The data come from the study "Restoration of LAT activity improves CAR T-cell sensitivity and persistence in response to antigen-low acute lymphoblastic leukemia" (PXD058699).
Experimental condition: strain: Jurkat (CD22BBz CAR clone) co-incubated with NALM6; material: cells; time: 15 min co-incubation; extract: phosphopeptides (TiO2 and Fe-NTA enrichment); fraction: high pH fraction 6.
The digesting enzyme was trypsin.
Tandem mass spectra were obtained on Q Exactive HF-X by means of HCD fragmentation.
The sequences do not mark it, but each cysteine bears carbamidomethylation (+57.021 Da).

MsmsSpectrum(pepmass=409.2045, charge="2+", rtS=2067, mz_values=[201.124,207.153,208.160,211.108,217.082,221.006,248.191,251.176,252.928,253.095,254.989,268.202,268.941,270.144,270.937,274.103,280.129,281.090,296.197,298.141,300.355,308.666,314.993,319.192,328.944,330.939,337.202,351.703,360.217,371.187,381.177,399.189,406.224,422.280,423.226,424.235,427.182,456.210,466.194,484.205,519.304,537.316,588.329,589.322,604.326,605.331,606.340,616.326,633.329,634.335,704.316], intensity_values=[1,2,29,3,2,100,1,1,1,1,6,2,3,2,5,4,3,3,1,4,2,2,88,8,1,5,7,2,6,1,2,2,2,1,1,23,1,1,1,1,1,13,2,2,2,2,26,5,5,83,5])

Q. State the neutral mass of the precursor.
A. Multiplying (m/z − 1.00728) by 2 gives a neutral mass of 816.394 Da.

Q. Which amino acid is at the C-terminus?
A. Lysine, K.

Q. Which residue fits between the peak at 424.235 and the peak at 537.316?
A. Observed 113.081, residue mass 113.084, matched to leucine or isoleucine (L/I).

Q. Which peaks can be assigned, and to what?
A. 208.160 y2 | 337.202 y3 | 424.235 y4 | 537.316 y5 | 704.316 y6 | 281.090 b2 | 319.192 y3-H2O | 406.224 y4-H2O | 519.304 y5-H2O | 606.340 y6-H3PO4 | 296.197 b3-H3PO4 | 253.095 a2 | 360.217 p-H3PO4²⁺ | 274.103 int(SEG)

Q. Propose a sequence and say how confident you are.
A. LS(+79.97)LSEGK(+4.03) (almost certain)

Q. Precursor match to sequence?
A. The theoretical value, m/z 409.2039, yields a relative error of +1.5 ppm.

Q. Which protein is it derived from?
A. Cytokine-like nuclear factor N-PAC (GLYR1, Q49A26), residues 129 to 135.

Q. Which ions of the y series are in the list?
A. y2, y3, y4, y5 and y6.

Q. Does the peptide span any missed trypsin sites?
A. The peptide contains none.